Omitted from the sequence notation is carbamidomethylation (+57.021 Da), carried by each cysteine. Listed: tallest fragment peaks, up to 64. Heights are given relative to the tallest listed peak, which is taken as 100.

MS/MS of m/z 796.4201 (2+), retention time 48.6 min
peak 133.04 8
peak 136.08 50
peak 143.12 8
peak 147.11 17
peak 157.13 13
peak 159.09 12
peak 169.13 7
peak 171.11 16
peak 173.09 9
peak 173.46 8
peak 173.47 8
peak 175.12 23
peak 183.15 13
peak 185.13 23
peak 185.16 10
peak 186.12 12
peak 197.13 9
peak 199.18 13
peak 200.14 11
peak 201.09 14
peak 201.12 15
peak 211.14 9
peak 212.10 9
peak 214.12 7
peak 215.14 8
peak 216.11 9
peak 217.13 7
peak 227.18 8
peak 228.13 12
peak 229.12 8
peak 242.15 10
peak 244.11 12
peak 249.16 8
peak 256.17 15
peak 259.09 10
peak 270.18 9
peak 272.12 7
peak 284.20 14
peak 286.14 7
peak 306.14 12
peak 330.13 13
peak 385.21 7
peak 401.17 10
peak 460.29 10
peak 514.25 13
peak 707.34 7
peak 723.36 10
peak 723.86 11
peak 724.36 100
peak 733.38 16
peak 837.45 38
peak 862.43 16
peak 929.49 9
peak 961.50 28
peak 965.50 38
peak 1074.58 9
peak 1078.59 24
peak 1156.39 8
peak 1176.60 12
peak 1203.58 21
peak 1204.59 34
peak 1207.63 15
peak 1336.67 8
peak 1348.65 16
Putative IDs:
1) LAAEELQLPTSTYR [secure]
Mods: none; Calculated monoisotopic mass: 1590.8253 Da; Explained intensity: 43%; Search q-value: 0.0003; Observed mass: 1590.826 Da; Stretches of unproven order: L1-A2, P9-Y13
Annotated peaks:
136.08  imm(Y)
157.13  a2
175.12  y1
185.13  b2
256.17  b3
272.12  int AAE
286.14  int PTS
330.13  int AEE
385.21  b4
401.17  int AAEE
514.25  b5
707.34  y6-NH3
724.36  y6
837.45  y7
965.50  y8
1078.59  y9
1207.63  y10
1336.67  y11

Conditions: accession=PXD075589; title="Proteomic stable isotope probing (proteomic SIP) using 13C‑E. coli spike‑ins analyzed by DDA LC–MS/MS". Sample conditions: organism: mouse gut microbiome with Escherichia coli spike-in; material: feces peptides spiked with E. coli peptides; treatment: 13C-labeled E. coli peptide spike-in; dose: 2 atom% 13C. Proteins were digested with trypsin. Recorded with HCD fragmentation (instrument: Orbitrap Fusion).